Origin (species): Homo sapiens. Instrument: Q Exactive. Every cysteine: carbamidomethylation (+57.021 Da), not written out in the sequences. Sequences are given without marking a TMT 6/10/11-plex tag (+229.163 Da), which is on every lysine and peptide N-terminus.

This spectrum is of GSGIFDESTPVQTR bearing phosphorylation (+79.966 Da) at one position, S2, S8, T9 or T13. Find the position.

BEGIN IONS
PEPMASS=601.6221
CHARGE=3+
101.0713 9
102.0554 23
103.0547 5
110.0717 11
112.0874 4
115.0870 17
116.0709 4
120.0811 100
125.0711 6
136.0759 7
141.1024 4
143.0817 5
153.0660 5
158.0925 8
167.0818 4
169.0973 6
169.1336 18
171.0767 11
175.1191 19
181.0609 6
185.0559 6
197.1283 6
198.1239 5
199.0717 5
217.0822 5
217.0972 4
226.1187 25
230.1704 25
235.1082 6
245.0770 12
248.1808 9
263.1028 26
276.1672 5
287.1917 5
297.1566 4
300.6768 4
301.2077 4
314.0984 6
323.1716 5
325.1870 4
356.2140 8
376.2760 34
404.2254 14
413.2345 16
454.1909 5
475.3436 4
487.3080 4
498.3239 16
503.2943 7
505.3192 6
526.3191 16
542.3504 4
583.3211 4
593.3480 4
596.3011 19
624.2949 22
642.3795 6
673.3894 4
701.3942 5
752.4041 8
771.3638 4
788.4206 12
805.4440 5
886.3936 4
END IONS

The site of modification is S2; the peptide is GS(ph)GIFDESTPVQTR. The site that agrees with b2 at 454.1909, b4 at 624.2949 and b5 at 771.3638 is S2 and not S8. It is S2, and not T9, that fits b2 at 454.1909, b4 at 624.2949 and y6 at 701.3942. y3 at 404.2254, y4 at 503.2943 and b4 at 624.2949 can be matched with the modification on S2, but not with it on T13.

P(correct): 99%
Fragment annotation:
m/z 101.0713: immonium Q
m/z 102.0554: immonium E
m/z 112.0874: immonium R-NH3
m/z 120.0811: immonium F
m/z 158.0925: y1-NH3
m/z 175.1191: y1
m/z 230.1704: cleaved tag
m/z 276.1672: y2
m/z 287.1917: b1
m/z 300.6768: y5 2+
m/z 325.1870: internal PVQ
m/z 356.2140: b2-H3PO4
m/z 404.2254: y3
m/z 413.2345: b3-H3PO4
m/z 454.1909: b2
m/z 503.2943: y4
m/z 526.3191: b4-H3PO4
m/z 583.3211: y5-NH3
m/z 596.3011: a4
m/z 624.2949: b4
m/z 673.3894: b5-H3PO4
m/z 701.3942: y6
m/z 771.3638: b5
m/z 788.4206: y7
m/z 886.3936: b6